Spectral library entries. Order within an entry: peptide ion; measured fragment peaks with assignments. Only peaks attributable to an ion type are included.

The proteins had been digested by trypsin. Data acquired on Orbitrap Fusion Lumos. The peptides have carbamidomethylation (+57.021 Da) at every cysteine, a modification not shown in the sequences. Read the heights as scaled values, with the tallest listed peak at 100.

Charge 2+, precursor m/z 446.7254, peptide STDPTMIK
```text
104.053:3 [immonium M]
129.102:8 [y1-18]
130.086:7 [y1-17]
147.113:14 [y1]
161.092:30 [a2]
171.076:34 [b2-18]
181.097:5 [int(PT-18)]
189.087:22 [b2]
199.072:3 [int(TD-18)]
199.107:6 [int(PT)]
217.082:5 [int(TD)]
233.096:3 [int(TM)]
260.196:14 [y2]
286.102:13 [b3-18]
296.124:11 [int(TDP-18)]
312.137:13 [int(PTM-18)]
314.134:13 [int(TDP)]
330.147:20 [int(PTM)]
391.237:13 [y3]
443.232:9 [int(PTMI)]
474.276:2 [y4-18]
492.284:11 [y4]
571.330:8 [y5-18]
589.337:100 [y5]
704.364:30 [y6]
805.412:4 [y7]
```
Conf.: high, 99%

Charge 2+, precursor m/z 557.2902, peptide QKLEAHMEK
```text
110.071:15 [immonium H]
129.102:88 [y1-18]
130.086:18 [y1-17]
147.113:29 [y1]
209.102:8 [int(AH)]
239.150:44 [b2-18]
240.133:59 [b2-17]
258.144:18 [y2-18]
276.154:16 [y2]
340.143:11 [int(AHM)]
345.191:6 [b6-18^2]
353.220:13 [b3-17]
370.245:9 [b3]
407.197:30 [y3]
410.711:14 [b7-18^2]
451.233:7 [int(LEAH)]
469.184:10 [int(EAHM)]
544.256:26 [y4]
615.293:46 [y5]
689.373:7 [b6-18]
690.355:26 [b6-17]
744.334:38 [y6]
821.396:8 [b7-17]
857.417:100 [y7]
949.450:16 [b8-18]
```
Conf.: high, 99%

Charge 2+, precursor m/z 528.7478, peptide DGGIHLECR
```text
102.054:4 [immonium E]
110.071:24 [immonium H]
175.118:7 [y1]
223.155:5 [int(IH-28)]
230.076:12 [b3]
243.134:5 [int(LE)]
251.151:6 [int(IH)]
335.150:19 [y2]
442.724:5 [y7^2]
464.190:24 [y3]
480.222:9 [b5]
577.275:41 [y4]
714.334:100 [y5]
941.460:18 [y8]
```
Conf.: high, 99%

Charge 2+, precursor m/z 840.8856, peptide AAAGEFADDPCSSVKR
```text
115.086:5 [a2]
120.081:5 [immonium F]
129.066:3 [int(AG)]
143.081:9 [b2]
175.119:8 [y1]
187.071:4 [int(GE)]
200.103:2 [int(AAG)]
214.118:3 [b3]
219.112:2 [int(FA)]
258.109:10 [int(AGE)]
271.139:4 [b4]
303.213:3 [y2]
329.144:7 [int(AAGE)]
334.138:6 [int(GEF)]
372.185:4 [a5]
400.181:6 [b5]
405.176:4 [int(AGEF)]
449.165:3 [int(FADD)]
489.315:3 [y4]
547.250:3 [b6]
576.345:4 [y5]
736.375:2 [y6]
816.400:6 [y7-17]
833.428:100 [y7]
948.455:18 [y8]
1063.480:18 [y9]
1134.517:25 [y10]
1263.567:2 [y11-18]
1281.586:23 [y11]
1410.622:2 [y12]
1467.652:6 [y13]
1538.689:5 [y14]
```
Conf.: high, 99%

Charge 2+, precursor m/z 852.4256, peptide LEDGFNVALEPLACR
```text
120.081:11 [immonium F]
175.119:7 [y1]
186.124:3 [int(NV-28)]
205.097:2 [int(GF)]
214.119:3 [int(NV)]
215.139:8 [a2]
243.133:8 [b2]
262.117:5 [int(FN)]
282.180:3 [int(PLA)]
318.121:4 [y2-17]
319.139:3 [int(GFN)]
320.123:8 [int(DGF)]
335.149:5 [y2]
358.161:4 [b3]
389.157:4 [y3-17]
406.187:5 [y3]
599.299:12 [y5-17]
616.323:73 [y5]
659.266:6 [b6-17]
727.348:6 [y6-18]
745.364:27 [y6]
775.361:3 [b7]
858.449:40 [y7]
929.485:100 [y8]
1028.555:28 [y9]
1142.596:39 [y10]
1289.666:6 [y11]
1346.689:7 [y12]
1461.706:8 [y13]
```
Conf.: high, 99%

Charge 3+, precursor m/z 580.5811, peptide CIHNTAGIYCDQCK
```text
110.071:7 [immonium H]
129.102:5 [y1-18]
133.043:9 [a1]
136.076:70 [immonium Y]
147.113:6 [y1]
252.108:5 [int(HN)]
307.143:26 [y2]
324.101:9 [int(YC)]
404.122:10 [int(CDQ)]
411.180:18 [b3]
417.191:9 [y3-18]
418.174:19 [y3-17]
435.202:12 [y3]
439.129:5 [int(YCD)]
525.223:12 [b4]
550.228:39 [y4]
567.186:5 [int(YCDQ)]
598.273:6 [a5]
608.259:13 [y10^2]
626.270:26 [b5]
669.312:8 [a6]
679.298:5 [b6-18]
693.233:7 [y5-17]
697.307:12 [b6]
710.258:82 [y5]
726.333:10 [a7]
736.319:7 [b7-18]
737.306:14 [b7-17]
754.329:100 [b7]
839.421:16 [a8]
850.388:5 [b8-17]
867.412:30 [b8]
873.320:98 [y6]
1043.424:15 [y8]
```
Conf.: high, 99%